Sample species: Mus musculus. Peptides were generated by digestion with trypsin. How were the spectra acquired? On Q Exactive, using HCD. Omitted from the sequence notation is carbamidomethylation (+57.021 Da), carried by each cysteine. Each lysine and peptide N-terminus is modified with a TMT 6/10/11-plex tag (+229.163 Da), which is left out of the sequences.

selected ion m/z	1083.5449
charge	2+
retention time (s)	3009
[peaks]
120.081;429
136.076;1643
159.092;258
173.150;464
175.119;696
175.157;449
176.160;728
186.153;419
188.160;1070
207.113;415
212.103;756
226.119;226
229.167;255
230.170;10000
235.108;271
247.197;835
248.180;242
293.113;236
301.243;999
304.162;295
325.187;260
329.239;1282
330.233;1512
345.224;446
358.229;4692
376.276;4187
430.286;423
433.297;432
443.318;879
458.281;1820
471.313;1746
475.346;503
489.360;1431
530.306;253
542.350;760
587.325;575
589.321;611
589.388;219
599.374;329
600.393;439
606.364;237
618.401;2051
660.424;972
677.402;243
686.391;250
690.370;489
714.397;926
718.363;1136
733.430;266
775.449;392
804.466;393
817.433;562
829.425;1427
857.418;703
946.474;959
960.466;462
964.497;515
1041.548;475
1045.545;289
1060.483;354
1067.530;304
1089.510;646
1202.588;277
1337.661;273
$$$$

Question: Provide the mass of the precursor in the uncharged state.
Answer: With 1.00728 as the proton mass, (m/z − 1.00728) × 2 = 2165.075 Da.

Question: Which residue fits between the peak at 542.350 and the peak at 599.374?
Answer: Gap: 57.024 | Match: glycine (G) | Residue mass: 57.021

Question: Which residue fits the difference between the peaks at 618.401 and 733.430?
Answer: Observed difference: 115.029. Matching residue: aspartate (D). Residue mass: 115.027.

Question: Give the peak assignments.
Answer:
376.276 → y1
489.360 → y2
618.401 → y3
733.430 → y4
804.466 → y5
964.497 → y6
1337.661 → y9
358.229 → b1
471.313 → b2
542.350 → b3
599.374 → b4
714.397 → b5
829.425 → b6
960.466 → b7
1089.510 → b8
1202.588 → b9
600.393 → y3-H2O
330.233 → a1
443.318 → a2
230.170 → tag ion

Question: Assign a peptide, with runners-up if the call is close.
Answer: {"QIAGDDMEICADELK": "near certain"}

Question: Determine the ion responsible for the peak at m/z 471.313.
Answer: Identity of m/z 471.313: b2 - the first 2 residues (QI), charge 1+.

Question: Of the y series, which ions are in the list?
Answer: y1, y2, y3, y4, y5, y6 and y9.

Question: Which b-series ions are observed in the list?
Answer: b1, b2, b3, b4, b5, b6, b7, b8 and b9.

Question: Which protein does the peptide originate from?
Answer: Calpain-3 (Capn3, Q64691), residues 660 to 674.